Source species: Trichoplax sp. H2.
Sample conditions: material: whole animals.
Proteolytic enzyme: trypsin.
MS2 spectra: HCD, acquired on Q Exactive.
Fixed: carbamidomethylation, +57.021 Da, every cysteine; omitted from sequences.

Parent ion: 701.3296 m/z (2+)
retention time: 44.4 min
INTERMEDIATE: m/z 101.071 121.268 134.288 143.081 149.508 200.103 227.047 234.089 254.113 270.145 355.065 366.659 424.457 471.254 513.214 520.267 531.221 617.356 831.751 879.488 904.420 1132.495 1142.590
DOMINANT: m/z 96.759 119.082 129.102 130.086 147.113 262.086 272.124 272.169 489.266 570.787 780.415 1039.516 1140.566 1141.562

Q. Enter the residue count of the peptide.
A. The peptide has 12 residues.

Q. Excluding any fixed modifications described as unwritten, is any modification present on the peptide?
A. None to report.

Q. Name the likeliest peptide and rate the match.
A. {"TCTCVYKPSSAK": "99%"}

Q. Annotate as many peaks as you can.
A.
y1: 147.113
y5: 489.266
y6: 617.356
y7: 780.415
y8: 879.488
y9: 1039.516
y9++: 520.267
y10: 1140.566
y10++: 570.787
b2: 262.086
y1-H2O: 129.102
y1-NH3: 130.086
y5-H2O: 471.254
a2: 234.089
PSS-H2O internal: 254.113
PSS internal: 272.124
y10 iso1: 1141.562

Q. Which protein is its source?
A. Uncharacterized protein (TRIADDRAFT_32445, B3SAV6, Trichoplax adhaerens), residues 176 to 187.

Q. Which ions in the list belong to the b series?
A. b2.

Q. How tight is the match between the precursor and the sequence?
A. Theoretical m/z 701.3287; mass error +1.3 ppm.